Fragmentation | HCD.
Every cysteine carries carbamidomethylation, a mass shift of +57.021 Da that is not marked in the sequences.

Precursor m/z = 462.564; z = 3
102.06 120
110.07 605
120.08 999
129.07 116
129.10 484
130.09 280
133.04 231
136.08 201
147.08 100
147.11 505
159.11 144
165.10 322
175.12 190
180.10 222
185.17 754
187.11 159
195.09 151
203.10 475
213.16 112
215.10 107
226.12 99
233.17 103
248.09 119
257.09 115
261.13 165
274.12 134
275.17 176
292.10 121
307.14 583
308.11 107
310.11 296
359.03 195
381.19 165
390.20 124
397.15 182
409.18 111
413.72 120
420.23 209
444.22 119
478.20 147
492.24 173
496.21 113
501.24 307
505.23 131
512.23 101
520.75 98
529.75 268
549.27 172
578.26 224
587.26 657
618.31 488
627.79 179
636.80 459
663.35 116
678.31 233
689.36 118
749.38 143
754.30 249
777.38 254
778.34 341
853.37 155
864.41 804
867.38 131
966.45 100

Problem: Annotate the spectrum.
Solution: y1 +K 147.11; y2 +C 307.14; y3 +L 420.23; y4 +E 549.27; y5 +E 678.31; y6 +V 777.38; y7 +S 864.41; y8²⁺ +H 501.24; y9²⁺ +G 529.75; y10²⁺ +D 587.26; y11²⁺ +V 636.80; b2 +IV 213.16; b9 966.45; y1-H2O 129.10; y1-NH3 130.09; y8-H2O²⁺ 492.24; y9-H2O²⁺ 520.75; y10-H2O²⁺ 578.26; y11-H2O²⁺ 627.79; a2 185.17; internal SV-CO 159.11; internal SV 187.11; internal GH 195.09; internal VD 215.10; internal LC 274.12; internal DGH 310.11; internal GHSV 381.19; internal DGHS 397.15; internal VDGH 409.18; imm E 102.06; imm H 110.07; imm C(cam) 133.04

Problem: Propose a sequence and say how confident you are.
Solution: IVDGHSVEELCK (secure)

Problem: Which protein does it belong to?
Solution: Transketolase (TKT, P29401), residues 215 to 226.